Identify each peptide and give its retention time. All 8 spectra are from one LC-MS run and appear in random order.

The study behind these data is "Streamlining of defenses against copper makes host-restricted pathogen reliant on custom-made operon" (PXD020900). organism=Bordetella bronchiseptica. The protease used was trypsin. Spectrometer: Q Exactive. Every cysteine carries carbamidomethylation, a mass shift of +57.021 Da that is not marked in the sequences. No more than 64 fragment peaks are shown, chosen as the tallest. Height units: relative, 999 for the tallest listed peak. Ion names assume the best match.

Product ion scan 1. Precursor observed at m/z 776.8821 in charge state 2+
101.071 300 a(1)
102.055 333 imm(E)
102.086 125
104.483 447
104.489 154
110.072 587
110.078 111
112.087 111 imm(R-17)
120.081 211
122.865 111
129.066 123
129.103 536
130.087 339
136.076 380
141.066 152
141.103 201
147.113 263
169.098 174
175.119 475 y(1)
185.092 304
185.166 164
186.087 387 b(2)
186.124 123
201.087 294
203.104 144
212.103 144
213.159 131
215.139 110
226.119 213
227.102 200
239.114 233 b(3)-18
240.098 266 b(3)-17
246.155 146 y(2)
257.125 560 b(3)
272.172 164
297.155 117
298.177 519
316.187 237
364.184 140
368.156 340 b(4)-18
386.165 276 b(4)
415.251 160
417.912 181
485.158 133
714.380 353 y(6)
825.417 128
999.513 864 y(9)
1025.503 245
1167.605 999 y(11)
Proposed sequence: QGAEPAPSTPEELAR [confident]
RT: 99.5 min

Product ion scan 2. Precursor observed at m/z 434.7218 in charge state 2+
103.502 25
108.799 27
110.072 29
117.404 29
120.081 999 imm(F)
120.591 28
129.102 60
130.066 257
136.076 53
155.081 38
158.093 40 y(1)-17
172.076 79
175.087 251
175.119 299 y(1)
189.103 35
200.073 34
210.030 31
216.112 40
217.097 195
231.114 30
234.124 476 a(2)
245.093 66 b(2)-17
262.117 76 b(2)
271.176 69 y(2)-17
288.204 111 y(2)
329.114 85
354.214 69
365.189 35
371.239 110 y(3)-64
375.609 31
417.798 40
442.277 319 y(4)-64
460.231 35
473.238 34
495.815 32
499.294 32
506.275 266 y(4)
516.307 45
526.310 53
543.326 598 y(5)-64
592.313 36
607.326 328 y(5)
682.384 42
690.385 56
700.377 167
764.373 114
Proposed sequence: NFTAM[+15.9949]LR [confident]
RT: 77.0 min

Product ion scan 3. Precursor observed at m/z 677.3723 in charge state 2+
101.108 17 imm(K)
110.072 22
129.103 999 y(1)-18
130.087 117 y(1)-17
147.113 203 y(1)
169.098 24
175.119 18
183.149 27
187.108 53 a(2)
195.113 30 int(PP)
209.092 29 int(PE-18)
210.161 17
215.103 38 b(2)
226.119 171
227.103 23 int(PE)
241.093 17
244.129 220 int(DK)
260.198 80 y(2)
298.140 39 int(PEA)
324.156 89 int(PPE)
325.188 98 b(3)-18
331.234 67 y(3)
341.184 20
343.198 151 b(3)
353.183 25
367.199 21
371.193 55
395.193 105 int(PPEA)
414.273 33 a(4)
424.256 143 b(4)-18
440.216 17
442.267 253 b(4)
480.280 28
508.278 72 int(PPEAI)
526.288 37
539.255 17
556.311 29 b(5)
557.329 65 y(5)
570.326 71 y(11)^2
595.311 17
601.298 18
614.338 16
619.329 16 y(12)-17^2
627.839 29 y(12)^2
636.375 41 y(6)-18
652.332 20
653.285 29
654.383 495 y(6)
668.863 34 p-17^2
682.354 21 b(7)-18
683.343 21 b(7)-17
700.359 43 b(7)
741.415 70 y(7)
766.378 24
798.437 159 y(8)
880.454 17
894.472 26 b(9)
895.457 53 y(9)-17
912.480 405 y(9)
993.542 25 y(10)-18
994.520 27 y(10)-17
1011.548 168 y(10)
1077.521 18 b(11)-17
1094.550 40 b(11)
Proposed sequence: VDKVNGSPPEAIK [confident]
RT: 57.4 min

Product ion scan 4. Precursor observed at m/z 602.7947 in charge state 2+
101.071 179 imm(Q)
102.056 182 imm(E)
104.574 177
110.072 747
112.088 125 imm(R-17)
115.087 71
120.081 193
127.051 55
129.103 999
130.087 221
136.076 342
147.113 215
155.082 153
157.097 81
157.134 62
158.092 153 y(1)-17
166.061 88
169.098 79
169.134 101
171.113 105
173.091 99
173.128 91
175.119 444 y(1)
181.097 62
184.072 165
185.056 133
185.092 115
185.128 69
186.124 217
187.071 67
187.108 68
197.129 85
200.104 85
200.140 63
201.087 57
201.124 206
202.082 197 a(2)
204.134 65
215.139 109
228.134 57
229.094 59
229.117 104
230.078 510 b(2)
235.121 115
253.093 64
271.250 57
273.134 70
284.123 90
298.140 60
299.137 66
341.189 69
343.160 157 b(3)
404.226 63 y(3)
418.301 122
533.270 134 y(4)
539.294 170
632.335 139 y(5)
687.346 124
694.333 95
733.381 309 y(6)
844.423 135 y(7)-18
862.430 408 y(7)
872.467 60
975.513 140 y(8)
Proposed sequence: NDIETVEQTR [confident]
RT: 68.7 min

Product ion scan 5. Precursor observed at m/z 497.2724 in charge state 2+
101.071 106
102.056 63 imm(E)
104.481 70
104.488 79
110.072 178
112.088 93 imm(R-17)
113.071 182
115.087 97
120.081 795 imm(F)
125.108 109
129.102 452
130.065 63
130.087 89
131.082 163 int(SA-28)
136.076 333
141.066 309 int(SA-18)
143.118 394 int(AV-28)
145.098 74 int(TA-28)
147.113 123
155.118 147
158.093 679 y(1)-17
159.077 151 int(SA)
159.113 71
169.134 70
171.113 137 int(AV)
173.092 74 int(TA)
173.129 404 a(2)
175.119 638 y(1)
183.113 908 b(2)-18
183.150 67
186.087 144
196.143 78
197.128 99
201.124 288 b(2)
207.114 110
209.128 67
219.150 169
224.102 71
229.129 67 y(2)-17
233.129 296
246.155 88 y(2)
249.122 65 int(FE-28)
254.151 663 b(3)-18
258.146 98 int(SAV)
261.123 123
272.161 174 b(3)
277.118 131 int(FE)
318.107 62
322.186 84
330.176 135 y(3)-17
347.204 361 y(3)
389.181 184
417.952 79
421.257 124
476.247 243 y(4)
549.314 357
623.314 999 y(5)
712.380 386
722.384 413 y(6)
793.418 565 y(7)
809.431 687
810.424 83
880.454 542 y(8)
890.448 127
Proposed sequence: LSAVFETAR [confident]
RT: 99.3 min

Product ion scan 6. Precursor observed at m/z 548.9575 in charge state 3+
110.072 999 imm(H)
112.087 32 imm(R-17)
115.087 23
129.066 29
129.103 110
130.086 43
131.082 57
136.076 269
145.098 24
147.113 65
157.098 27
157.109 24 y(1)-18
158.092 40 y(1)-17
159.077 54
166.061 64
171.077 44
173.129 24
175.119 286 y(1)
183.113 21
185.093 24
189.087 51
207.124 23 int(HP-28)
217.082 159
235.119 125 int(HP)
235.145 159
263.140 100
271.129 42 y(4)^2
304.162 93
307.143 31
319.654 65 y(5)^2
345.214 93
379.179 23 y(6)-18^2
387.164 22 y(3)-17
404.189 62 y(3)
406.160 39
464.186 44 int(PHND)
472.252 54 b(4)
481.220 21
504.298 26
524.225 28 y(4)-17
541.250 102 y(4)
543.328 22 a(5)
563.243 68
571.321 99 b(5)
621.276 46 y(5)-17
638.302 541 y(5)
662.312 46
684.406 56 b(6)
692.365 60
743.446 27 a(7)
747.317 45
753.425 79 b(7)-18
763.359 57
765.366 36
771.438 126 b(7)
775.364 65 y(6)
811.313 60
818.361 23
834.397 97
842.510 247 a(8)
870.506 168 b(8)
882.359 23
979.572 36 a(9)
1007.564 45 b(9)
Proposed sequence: RDSIVLSVHPHNDR [confident]
Further peaks fit a co-eluting peptide: VYATVGSDER, 2+, precursor 548.77. Ions: b(2) 263.140, y(2) 304.162, y(5) 563.243, y(6) 662.312, y(7) 763.359, y(8) 834.397
RT: 53.1 min

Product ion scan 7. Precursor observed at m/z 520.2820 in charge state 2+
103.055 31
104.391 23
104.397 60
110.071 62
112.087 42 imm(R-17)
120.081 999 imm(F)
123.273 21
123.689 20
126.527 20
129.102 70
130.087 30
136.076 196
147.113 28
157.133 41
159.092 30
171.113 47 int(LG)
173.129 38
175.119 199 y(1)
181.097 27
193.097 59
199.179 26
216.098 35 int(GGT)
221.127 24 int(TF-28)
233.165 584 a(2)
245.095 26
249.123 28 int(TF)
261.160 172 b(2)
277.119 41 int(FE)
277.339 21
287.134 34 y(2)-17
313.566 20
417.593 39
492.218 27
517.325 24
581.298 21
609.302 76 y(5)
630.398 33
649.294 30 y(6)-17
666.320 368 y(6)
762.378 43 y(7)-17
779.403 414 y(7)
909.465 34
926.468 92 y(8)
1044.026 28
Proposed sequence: IFLGGTFER [confident]
RT: 143.0 min

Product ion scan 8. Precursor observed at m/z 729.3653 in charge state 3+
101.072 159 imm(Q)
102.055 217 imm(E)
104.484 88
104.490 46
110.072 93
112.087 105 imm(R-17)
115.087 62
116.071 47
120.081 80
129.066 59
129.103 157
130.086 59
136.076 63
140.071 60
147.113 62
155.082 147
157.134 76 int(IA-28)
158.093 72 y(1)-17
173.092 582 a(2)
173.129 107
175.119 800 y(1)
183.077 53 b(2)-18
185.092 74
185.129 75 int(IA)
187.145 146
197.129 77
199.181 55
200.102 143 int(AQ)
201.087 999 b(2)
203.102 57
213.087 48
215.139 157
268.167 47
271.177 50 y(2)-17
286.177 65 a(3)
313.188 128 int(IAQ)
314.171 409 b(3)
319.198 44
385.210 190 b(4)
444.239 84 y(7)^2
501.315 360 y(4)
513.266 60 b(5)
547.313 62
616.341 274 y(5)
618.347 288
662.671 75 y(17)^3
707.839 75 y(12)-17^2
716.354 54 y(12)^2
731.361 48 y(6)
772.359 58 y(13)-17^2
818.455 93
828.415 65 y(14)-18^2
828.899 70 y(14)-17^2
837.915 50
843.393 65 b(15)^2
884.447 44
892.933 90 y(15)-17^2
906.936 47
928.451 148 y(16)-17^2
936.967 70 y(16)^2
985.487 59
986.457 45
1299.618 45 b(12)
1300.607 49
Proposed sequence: AEIAQIESGERDRDDNVLR [confident]
RT: 100.3 min